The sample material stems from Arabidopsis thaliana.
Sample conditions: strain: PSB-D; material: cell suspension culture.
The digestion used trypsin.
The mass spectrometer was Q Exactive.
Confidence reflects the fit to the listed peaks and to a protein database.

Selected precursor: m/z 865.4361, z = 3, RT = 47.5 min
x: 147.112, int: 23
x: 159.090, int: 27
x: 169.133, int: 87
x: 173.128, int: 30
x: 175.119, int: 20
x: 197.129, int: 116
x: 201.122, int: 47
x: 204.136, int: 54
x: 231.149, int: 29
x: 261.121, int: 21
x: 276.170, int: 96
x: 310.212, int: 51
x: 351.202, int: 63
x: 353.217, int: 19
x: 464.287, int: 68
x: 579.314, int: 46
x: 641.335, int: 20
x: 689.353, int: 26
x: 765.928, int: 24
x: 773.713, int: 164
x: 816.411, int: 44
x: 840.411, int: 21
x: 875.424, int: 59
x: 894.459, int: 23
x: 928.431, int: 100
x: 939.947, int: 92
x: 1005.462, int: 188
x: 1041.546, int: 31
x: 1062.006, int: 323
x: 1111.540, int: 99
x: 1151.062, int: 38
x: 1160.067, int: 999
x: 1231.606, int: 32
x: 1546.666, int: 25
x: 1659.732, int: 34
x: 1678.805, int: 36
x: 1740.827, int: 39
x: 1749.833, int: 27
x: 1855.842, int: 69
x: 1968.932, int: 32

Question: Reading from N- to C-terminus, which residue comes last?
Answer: Lysine (K)

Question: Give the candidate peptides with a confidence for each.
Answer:
- FKPVIMEAWDEDRDALVDLFGK (confidence 99%)

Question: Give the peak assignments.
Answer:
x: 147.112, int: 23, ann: y1
x: 159.090, int: 27, ann: W immonium
x: 169.133, int: 87, ann: internal-PV-CO
x: 173.128, int: 30, ann: unassigned
x: 175.119, int: 20, ann: unassigned
x: 197.129, int: 116, ann: internal-PV
x: 201.122, int: 47, ann: unassigned
x: 204.136, int: 54, ann: y2
x: 231.149, int: 29, ann: unassigned
x: 261.121, int: 21, ann: unassigned
x: 276.170, int: 96, ann: b2
x: 310.212, int: 51, ann: internal-PVI
x: 351.202, int: 63, ann: y3
x: 353.217, int: 19, ann: unassigned
x: 464.287, int: 68, ann: y4
x: 579.314, int: 46, ann: y5
x: 641.335, int: 20, ann: internal-PVIMEA
x: 689.353, int: 26, ann: y12++
x: 765.928, int: 24, ann: unassigned
x: 773.713, int: 164, ann: y20+++
x: 816.411, int: 44, ann: y21+++
x: 840.411, int: 21, ann: unassigned
x: 875.424, int: 59, ann: y15++
x: 894.459, int: 23, ann: unassigned
x: 928.431, int: 100, ann: unassigned
x: 939.947, int: 92, ann: y16++
x: 1005.462, int: 188, ann: y17++
x: 1041.546, int: 31, ann: unassigned
x: 1062.006, int: 323, ann: y18++
x: 1111.540, int: 99, ann: y19++
x: 1151.062, int: 38, ann: y20-H2O++
x: 1160.067, int: 999, ann: y20++
x: 1231.606, int: 32, ann: unassigned
x: 1546.666, int: 25, ann: unassigned
x: 1659.732, int: 34, ann: unassigned
x: 1678.805, int: 36, ann: y14
x: 1740.827, int: 39, ann: unassigned
x: 1749.833, int: 27, ann: y15
x: 1855.842, int: 69, ann: unassigned
x: 1968.932, int: 32, ann: unassigned